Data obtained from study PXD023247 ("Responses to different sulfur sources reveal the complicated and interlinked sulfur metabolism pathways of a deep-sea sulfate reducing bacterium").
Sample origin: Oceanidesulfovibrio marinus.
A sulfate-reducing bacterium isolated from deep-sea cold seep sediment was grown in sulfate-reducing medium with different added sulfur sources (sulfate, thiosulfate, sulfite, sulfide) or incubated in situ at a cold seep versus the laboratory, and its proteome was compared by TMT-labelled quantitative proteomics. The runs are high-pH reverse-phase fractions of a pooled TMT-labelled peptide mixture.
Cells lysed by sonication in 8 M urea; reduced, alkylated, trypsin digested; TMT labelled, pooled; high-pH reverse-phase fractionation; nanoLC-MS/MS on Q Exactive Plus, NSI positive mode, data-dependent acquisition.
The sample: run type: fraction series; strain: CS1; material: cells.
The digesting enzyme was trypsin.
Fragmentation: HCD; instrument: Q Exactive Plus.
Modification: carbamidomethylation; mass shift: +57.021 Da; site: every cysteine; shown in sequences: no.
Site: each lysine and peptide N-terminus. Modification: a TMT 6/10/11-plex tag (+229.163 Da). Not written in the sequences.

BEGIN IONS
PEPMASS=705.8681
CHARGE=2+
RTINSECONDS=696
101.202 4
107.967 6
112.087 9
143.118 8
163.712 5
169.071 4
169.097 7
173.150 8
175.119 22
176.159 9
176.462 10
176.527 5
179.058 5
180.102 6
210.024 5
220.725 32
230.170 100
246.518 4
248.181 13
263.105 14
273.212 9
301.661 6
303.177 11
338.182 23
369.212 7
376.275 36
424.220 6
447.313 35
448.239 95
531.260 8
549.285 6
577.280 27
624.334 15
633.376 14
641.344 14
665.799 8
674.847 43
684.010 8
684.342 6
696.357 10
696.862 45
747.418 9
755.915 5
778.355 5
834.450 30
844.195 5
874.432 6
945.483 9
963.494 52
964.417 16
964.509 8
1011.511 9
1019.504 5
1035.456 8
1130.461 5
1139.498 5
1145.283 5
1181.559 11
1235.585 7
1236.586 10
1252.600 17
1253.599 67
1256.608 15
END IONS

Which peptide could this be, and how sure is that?
W[+31.9898]ESNGEAK 0.90

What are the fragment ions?
y1 at 376.275, y2 at 447.313, y4 at 633.376, y5 at 747.418, y6 at 834.450, y7 at 963.494, b1 at 448.239, b2 at 577.280, b4 at 778.355, b6 at 964.417, b7 at 1035.456, y7-H2O at 945.483, a2 at 549.285, prec-H2O(2+) at 696.862, cleaved tag at 230.170

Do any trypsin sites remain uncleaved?
No.

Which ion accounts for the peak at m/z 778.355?
Assignment for m/z 778.355: b4, i.e. the first 4 residues (WESN), charge 1+.

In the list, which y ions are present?
y1, y2, y4, y5, y6 and y7.